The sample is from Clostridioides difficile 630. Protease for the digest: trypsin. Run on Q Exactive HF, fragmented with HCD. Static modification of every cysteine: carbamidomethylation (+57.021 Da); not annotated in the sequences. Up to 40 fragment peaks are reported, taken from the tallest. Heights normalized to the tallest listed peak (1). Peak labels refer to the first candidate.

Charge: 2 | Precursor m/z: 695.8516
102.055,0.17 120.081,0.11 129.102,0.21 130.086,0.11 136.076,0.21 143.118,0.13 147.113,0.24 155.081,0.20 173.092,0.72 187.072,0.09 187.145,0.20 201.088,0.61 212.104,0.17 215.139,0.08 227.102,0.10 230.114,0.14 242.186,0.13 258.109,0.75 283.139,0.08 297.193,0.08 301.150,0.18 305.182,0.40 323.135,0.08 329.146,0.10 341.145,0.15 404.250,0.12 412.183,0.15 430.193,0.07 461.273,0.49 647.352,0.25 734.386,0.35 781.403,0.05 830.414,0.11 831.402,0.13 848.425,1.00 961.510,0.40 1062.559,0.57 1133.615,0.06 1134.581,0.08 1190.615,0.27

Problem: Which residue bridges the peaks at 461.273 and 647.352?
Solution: The interval measures 186.079 and matches tryptophan (W), residue mass 186.079.

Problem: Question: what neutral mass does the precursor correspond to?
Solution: The calculation (m/z − 1.00728) × 2 returns 1389.689 Da.

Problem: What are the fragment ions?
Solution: 147.113 y1 +K, 305.182 y3 +GT, 404.250 y4 +V, 461.273 y5 +G, 647.352 y6 +W, 734.386 y7 +S, 848.425 y8 +N, 961.510 y9 +I, 1062.559 y10 +T, 1190.615 y12 +GA, 201.088 b2 +AE, 258.109 b3 +G, 329.146 b4 +A, 430.193 b5 +T, 129.102 y1-H2O, 130.086 y1-NH3, 830.414 y8-H2O, 831.402 y8-NH3, 412.183 b5-H2O, 173.092 a2, 230.114 a3, 301.150 a4, 187.072 int. EG, 187.145 int. TI-CO, 215.139 int. TI, 102.055 Imm-E

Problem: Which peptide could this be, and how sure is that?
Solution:
1. AEGATINSWGVGTK [99%]

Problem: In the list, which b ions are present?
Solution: b2, b3, b4 and b5.

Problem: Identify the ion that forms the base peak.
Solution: That peak, m/z 848.425, is y8: the last 8 residues (NSWGVGTK), charge 1+.

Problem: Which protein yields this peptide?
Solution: Nicotinate phosphoribosyltransferase (CD630_35430, Q181E1), residues 301 to 314.

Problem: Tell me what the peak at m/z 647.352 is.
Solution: You are looking at y6 at m/z 647.352, which corresponds to the last 6 residues (WGVGTK), charge 1+.